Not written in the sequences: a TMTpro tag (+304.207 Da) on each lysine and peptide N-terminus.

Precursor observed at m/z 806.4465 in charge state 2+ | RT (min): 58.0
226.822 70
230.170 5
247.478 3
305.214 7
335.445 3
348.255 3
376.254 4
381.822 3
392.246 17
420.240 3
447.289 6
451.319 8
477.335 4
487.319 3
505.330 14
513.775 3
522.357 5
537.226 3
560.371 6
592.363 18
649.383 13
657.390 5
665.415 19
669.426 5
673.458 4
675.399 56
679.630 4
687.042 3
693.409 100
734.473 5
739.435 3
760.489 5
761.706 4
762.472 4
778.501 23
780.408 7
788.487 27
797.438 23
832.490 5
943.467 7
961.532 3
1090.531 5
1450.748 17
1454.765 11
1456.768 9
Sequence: SSTAEYFAK [confident]
Modified residues: only the fixed ones
Elemental formula: C61[13C]14H116N12[15N]4O22
Monoisotopic mass: 1610.8801 Da
Intensity explained: 19%
Backbone bonds with an ion: 6 of 8
From protein: Type 2 DNA topoisomerase 6 subunit B (top6B, Q6MJB6)
Position in protein: 7-15
Taxon: Bdellovibrio bacteriovorus
Neutral mass: 1610.878 Da
Residues whose order the peaks leave open: S2-A4
Fragment matches:
m/z 451.319: y1
m/z 522.357: y2
m/z 669.426: y3
m/z 832.490: y4
m/z 961.532: y5
m/z 392.246: b1
m/z 780.408: b5
m/z 943.467: b6
m/z 1090.531: b7
m/z 505.330: y2-NH3
m/z 797.438: parent-H2O 2+
m/z 305.214: tag ion

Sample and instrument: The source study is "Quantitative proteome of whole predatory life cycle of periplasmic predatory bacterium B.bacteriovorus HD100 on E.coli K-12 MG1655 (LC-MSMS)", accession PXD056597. The sample comes from Bdellovibrio bacteriovorus HD100. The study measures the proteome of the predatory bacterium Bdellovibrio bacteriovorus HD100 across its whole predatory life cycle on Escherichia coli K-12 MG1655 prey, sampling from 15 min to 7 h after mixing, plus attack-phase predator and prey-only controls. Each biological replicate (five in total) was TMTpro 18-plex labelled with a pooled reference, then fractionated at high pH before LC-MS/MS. The sample: strain: HD100 and K-12 MG1655; material: cell pellet; genotype: wild type; medium: Ca/HEPES buffer. Proteolysis was carried out with trypsin. Measured on Orbitrap Fusion Lumos.